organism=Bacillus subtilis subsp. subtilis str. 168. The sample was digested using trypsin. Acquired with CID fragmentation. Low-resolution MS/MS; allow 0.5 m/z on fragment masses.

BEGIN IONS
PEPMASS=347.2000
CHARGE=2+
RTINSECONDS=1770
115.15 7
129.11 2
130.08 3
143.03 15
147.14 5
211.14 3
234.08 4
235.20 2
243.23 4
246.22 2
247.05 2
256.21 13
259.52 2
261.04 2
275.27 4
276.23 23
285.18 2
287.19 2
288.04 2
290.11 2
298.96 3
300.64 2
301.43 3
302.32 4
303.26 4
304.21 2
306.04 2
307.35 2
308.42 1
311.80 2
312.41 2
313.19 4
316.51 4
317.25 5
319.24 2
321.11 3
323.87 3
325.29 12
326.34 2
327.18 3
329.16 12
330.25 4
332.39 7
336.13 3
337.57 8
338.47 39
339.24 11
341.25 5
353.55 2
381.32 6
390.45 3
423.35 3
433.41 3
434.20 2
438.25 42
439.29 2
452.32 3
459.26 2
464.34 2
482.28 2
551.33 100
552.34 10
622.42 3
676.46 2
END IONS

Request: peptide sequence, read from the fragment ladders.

At charge 2+, a precursor m/z of 347.2000 gives a neutral mass of 692.385 Da.

Beginning at water plus a proton (19.018), read the y ions from the C-terminus:
y1 147.14: +128.12 = K/Q
y2 234.08: +86.94 = S
y3 381.32: +147.24 = F
y4 438.25: +56.93 = G
y5 551.33: +113.08 = L/I
y6 622.42: +71.09 = A
From the last y ion up to MH+: 70.97 = A

b series from the N-terminal end, starting value H+ (1.007):
b2 143.03: +142.02 = tentatively A + A
b3 256.21: +113.18 = L/I
b4 313.19: +56.98 = G
Spacing between the final b ion and MH+ minus water: 362.19 = a stretch of undetermined residues

Answer: the peptide is AAIGFSK, with calculated mass 692.386 Da. The masses do not tell L from I or K from Q, so that choice is not read from the ladders.

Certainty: very strong, 99%
Assigned peaks: y1 (147.14) | y2 (234.08) | y3 (381.32) | y4 (438.25) | y5 (551.33) | y5++ (276.23) | y6 (622.42) | b2 (143.03) | b3 (256.21) | b4 (313.19) | y1-NH3 (130.08) | a2 (115.15) | a4 (285.18) | precursor-H2O++ (338.47) | y4 isotope (439.29) | y5 isotope (552.34)